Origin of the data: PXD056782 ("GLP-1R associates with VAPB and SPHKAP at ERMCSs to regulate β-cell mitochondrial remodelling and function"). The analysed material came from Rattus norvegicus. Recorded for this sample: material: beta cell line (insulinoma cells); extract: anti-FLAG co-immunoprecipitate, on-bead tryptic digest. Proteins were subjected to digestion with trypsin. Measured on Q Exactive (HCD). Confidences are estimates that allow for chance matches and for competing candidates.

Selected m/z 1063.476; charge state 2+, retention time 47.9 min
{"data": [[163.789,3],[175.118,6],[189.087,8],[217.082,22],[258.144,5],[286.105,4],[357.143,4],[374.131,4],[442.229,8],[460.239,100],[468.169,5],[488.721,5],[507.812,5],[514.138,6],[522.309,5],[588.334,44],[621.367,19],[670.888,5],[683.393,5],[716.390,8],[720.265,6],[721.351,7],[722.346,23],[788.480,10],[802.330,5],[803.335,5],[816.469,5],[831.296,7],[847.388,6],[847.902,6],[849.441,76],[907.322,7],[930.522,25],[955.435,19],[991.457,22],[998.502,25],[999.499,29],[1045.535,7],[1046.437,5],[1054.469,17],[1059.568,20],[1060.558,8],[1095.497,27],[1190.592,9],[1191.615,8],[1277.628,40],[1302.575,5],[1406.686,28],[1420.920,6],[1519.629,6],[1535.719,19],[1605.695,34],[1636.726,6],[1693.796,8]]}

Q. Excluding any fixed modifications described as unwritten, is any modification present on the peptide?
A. Modifications to report: none.

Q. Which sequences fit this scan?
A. SESEGTEESMETLQKPSEK [very high, 99%]

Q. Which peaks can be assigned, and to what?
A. 189.087 a2; 217.082 b2; 258.144 y2-18; 286.105 b3-18; 442.229 y4-18; 460.239 y4; 588.334 y5; 716.390 y6; 720.265 b7; 831.296 b8-18; 847.388 y15^2+; 930.522 y8; 955.435 y17^2+; 1054.469 precursor-18^2+; 1059.568 y9; 1190.592 y10; 1277.628 y11; 1406.686 y12; 1535.719 y13; 1693.796 y15

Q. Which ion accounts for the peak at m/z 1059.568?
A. The peak at m/z 1059.568 is assigned to y9, which represents the last 9 residues (ETLQKPSEK), charge 1+.

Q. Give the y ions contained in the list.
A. y4, y5, y6, y8, y9, y10, y11, y12, y13, y15 and y17.

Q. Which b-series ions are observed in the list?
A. b2 and b7.

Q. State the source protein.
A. Nucleolar RNA helicase 2 (Ddx21, Q3B8Q1), residues 11 to 29; it is shared, with other genes numbering 1.